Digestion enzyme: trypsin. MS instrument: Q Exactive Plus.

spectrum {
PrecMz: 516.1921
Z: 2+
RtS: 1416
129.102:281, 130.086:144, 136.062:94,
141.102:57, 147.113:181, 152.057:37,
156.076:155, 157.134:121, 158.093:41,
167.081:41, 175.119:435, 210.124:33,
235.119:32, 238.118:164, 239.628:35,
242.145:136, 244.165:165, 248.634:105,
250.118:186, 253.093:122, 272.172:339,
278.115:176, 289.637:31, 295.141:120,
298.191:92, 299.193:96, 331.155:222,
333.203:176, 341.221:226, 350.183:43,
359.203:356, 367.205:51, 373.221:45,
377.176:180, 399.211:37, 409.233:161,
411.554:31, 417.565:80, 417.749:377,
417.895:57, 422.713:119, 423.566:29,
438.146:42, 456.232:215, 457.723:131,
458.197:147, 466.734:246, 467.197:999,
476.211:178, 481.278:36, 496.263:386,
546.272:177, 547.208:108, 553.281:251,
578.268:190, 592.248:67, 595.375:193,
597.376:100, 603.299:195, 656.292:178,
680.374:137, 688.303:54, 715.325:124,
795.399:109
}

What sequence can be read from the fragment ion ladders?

Taking the precursor at m/z 516.1921 with its charge of 2+, we get a neutral mass of 1030.370 Da.

The y-ion series, read from the C-terminus, with a start of 19.018 (water plus a proton):
y1 175.119: +156.101 = R
y2 272.172: +97.053 = P
y3 359.203: +87.031 = S
y4 496.263: +137.060 = H
y5 656.292: +160.029 = C(+57.02)
The last y ion falls 375.08 short of MH+, which corresponds to a gap that this step does not resolve

Putting the steps together: <gap 375.08>C(cam)HSPR. This is not a full sequence.

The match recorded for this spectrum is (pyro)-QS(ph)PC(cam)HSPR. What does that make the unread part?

- (pyro)-QS(ph)P: calculated 375.083, observed 375.08
Peptide mass: 1030.369 Da (calculated).

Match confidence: firm
Fragment ions: 158.093 y1-NH3; 175.119 y1; 239.628 y4-H2O^2+; 248.634 y4^2+; 272.172 y2; 278.115 b3-H3PO4; 359.203 y3; 377.176 y6^2+; 438.146 b4-H3PO4; 496.263 y4; 656.292 y5